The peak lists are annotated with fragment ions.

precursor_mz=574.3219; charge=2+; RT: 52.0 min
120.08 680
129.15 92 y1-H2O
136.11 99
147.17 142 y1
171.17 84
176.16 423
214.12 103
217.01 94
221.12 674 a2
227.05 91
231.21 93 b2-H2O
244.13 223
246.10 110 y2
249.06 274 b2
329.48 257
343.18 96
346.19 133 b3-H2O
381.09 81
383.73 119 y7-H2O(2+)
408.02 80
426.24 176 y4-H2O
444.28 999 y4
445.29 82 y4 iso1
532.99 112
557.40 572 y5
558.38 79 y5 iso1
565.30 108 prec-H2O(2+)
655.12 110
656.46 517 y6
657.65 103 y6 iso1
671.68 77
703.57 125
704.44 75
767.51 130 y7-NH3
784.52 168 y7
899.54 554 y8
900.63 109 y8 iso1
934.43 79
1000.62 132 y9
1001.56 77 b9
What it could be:
1. FTDQVLPTVK (prob. 0.99)
PTMs: none; Monoisotopic mass: 1146.6285 Da; Mass error: +0.7 ppm; Organism: Methylorubrum extorquens; Measured neutral mass: 1146.629 Da; Residues the ladder does not order: P7-T8

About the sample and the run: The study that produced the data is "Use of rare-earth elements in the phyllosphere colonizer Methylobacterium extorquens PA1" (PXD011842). The sample was prepared from Methylorubrum extorquens PA1. Sample details: strain: PA1; material: bacterial cells. Proteolysis was carried out with trypsin. Mass spectrometer: Orbitrap Fusion. Fragmentation method: HCD. Expect fragment mass errors of up to 0.5 m/z.